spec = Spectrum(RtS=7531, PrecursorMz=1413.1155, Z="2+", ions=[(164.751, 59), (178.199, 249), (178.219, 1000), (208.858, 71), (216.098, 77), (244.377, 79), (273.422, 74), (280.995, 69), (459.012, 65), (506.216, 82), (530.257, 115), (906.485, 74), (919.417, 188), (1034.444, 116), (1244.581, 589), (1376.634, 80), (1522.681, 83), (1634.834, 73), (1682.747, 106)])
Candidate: TNTNVNC(+57.02)PIEC(+57.02)FMPLDVQADREDS - 0.90
Chemical formula: C115H181N33O44S3
Intensity explained: 42%
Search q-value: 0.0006
Protein: Fibronectin (FN1, G7N8U7)
Location: 2452-2475
Order not shown by the fragments: T1-N2, T3-V5, N6-E10, F12-M13, P14-L15, V17-D20, R21-S24
Fragment annotation:
b2: 216.098
y4: 506.216
b5: 530.257
y8: 919.417
y9: 1034.444
y11: 1244.581
y13: 1522.681
y14: 1682.747

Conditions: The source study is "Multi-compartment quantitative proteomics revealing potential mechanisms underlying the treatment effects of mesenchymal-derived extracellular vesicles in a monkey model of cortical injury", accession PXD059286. Species: Macaca mulatta. The sample: material: depleted plasma; health: cortical injury of primary motor cortex; time: 14 days after injury (before second infusion). The protease here was trypsin. Measured on Orbitrap Fusion Lumos (HCD).